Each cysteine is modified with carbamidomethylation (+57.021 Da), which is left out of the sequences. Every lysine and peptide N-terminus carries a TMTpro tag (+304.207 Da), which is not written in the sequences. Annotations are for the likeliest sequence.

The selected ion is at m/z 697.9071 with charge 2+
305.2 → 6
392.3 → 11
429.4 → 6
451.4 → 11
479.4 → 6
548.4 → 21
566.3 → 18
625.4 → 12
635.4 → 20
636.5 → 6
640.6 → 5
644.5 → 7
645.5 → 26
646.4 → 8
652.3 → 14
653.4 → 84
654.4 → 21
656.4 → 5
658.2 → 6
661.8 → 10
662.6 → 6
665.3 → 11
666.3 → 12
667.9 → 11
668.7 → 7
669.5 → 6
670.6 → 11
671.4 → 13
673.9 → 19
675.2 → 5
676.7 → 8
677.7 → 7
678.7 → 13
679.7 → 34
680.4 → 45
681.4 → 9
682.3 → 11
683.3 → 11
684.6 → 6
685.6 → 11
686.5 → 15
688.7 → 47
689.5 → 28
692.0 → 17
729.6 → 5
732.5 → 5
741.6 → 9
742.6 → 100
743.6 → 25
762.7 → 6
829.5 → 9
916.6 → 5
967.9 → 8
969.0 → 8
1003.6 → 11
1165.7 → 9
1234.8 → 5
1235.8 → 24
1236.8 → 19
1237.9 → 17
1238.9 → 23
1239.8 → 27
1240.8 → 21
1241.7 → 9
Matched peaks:
  645.5 y3 +PPK
  742.6 y4 +P
  1003.6 y7 +SSS
  392.3 b1 +S
  479.4 b2 +S
  566.3 b3 +S
  653.4 b4 +S
  635.4 b4-H2O
  732.5 b5-H2O
  625.4 a4
  451.4 y1 or a2
  548.4 y2 or b3-H2O
  829.5 y5 or b6-H2O
  688.7 precursor-H2O++
  636.5 b4-H2O isotope
  646.4 y3 isotope
  654.4 b4 isotope
  743.6 y4 isotope
Possible sequences:
* SSSSPPPK (0.99)
Modifications: only the fixed ones
Elemental formula: C49[13C]14H105N11[15N]4O19
Theoretical neutral mass: 1393.8062 Da
Precursor mass error: -4.7 ppm
Matched intensity: 44%
Species: Homo sapiens

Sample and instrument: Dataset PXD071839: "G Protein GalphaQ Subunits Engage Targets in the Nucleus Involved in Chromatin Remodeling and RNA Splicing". In terms of species, the sample is from Homo sapiens. The sample: strain: HEK293A; material: cells; extract: streptavidin pulldown of biotinylated proteins; multiplexed conditions: Galphaq(Q209L)-TurboID, Galphaq(wild type)-TurboID, TurboID-CaaX control. For digestion, trypsin was used. Fragmentation was carried out by CID, with Orbitrap Fusion as the instrument. Expect fragment mass errors of up to 0.5 m/z.